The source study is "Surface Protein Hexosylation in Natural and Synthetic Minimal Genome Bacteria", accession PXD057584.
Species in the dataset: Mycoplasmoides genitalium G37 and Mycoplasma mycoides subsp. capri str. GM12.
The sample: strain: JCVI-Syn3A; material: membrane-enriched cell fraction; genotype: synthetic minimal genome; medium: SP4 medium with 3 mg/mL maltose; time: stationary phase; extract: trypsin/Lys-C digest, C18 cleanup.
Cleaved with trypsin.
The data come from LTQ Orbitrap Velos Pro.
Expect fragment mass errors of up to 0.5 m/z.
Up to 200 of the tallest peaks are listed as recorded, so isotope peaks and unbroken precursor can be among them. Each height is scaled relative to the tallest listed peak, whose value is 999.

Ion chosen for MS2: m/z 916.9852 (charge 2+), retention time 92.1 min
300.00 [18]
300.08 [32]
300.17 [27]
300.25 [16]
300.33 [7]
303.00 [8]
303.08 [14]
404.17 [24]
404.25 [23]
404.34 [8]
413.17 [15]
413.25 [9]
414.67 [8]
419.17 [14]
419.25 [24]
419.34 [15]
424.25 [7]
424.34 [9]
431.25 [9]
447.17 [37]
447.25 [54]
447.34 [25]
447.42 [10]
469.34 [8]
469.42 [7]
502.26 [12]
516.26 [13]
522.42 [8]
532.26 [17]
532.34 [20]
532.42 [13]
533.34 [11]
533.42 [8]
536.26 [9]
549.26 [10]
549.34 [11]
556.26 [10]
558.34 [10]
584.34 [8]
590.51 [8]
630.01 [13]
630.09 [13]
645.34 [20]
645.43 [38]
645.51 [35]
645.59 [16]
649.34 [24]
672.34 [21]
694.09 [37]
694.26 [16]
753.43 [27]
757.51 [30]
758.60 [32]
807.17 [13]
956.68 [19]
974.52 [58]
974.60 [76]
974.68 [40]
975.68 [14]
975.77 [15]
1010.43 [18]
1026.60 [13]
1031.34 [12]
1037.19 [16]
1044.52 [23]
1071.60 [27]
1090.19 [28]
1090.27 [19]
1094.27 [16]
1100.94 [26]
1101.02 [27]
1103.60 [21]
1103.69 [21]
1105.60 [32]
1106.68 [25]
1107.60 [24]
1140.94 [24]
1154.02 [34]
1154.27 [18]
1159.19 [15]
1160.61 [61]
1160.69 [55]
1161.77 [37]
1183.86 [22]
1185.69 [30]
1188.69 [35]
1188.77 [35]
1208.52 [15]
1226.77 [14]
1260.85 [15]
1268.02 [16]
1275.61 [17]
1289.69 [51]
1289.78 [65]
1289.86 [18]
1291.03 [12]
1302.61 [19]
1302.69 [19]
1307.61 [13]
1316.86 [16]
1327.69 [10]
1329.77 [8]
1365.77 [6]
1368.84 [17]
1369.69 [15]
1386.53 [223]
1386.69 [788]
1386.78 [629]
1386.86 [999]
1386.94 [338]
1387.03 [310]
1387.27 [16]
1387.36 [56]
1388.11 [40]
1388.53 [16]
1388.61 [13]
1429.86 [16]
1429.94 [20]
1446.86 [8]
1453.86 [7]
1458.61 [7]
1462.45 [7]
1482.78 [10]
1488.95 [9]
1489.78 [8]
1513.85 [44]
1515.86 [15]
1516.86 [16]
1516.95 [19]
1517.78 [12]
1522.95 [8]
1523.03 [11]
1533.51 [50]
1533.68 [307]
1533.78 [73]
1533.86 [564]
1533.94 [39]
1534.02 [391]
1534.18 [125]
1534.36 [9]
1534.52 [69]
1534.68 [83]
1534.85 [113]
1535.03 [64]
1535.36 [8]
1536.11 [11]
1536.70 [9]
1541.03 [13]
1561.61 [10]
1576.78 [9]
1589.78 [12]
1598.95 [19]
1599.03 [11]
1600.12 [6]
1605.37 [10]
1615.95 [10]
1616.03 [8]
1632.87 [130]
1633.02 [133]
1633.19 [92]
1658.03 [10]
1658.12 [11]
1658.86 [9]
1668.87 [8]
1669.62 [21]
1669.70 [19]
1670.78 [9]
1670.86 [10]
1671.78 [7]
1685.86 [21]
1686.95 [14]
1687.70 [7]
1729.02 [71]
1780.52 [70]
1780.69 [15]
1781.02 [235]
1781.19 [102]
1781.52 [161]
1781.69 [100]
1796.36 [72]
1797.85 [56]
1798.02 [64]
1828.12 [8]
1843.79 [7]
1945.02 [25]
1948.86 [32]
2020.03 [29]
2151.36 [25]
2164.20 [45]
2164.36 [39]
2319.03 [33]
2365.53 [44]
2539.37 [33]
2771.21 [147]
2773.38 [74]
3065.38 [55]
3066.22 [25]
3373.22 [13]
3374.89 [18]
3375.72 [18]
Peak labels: 1386.86 (y13) | 1533.86 (y14) | 1633.02 (y15) | 974.60 (y9) | 1729.02 (y16-17) | 1289.78 (y12) | 447.25 (b4) | 694.09 (y13^2) | 1188.69 (b11) | 758.60 (y7) | 419.25 (a4) | 404.17 (y4) | 1103.60 (y10)
Proposed peptide: SIVFPEGESEIIQSVAK [0.90]
Elemental formula: C82H133N19O28
Monoisotopic mass: 1831.9567 Da
Error: -0.5 ppm
Explained intensity: 21%
Cleavages seen: 9 of 16
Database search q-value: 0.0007
Neutral mass: 1831.956 Da